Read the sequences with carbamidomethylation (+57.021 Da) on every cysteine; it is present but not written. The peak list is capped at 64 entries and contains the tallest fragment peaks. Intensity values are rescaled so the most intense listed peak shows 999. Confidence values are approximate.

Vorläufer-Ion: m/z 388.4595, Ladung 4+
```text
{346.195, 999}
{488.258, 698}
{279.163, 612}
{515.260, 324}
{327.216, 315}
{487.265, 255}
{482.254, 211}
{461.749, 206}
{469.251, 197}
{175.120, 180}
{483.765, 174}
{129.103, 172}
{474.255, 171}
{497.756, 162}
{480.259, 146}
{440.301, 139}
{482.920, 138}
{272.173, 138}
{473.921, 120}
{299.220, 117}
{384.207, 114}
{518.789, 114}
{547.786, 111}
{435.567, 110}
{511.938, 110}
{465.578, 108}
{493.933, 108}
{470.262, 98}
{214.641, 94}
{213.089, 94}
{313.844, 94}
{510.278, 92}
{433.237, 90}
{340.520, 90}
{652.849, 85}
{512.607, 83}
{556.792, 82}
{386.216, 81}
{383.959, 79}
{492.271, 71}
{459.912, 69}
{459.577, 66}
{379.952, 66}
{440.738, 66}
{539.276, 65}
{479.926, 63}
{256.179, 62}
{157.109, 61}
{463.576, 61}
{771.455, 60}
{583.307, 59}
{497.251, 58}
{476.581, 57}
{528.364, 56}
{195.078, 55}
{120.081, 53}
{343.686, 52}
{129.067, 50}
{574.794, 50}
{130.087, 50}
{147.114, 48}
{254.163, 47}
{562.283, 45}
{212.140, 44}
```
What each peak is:
- 175.120: y1 +R
- 272.173: y2 +P
- 214.641: y3 2+ +R
- 279.163: y4 2+ +E
- 343.686: y5 2+ +E
- 470.262: y7 2+ +PR
- 313.844: y7 3+
- 518.789: y8 2+ +P
- 346.195: y8 3+
- 583.307: y9 2+ +E
- 493.933: y12 3+ +GTR
- 129.067: b2 +AG
- 386.216: b4 +TR
- 515.260: b5 +E
- 433.237: b8 2+ +PPR
- 497.756: b9 2+ +E
- 562.283: b10 2+ +E
- 459.577: b12 3+ +RP
- 157.109: y1-H2O
- 254.163: y2-H2O
- 461.749: y7-NH3 2+
- 510.278: y8-NH3 2+
- 574.794: y9-NH3 2+
- 652.849: y10-NH3 2+
- 497.251: b5-H2O
- 487.265: a5
- 383.959: prec-H2O 4+
- 384.207: prec-NH3 4+
- 480.259: internal-REPP
- 459.912: b12 3+ 13C
Top hit: AGTREPPREERPR (99%)
Mods: none; Formula: C63H107N25O21; Monoisotopic mass: 1549.8073 Da; Precursor error: +1.0 ppm; Share of listed intensity explained: 53%; Cleavages seen: 10 of 12; From protein: Eukaryotic translation initiation factor 3 subunit A (LOC113502878, A0A7E5WI27); Residues whose order the peaks leave open: T3-R4, P7-R8

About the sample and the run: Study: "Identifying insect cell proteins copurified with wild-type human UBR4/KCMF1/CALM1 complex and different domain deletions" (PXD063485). Species sampled: Trichoplusia ni. The sample: strain: High Five cells; material: purified recombinant human UBR4/KCMF1/CALM1 complex with copurified insect proteins; extract: HisTrap affinity and size-exclusion purification. Proteins were digested with trypsin. The fragmentation method was HCD, and the measurements were made on Orbitrap Exploris 480.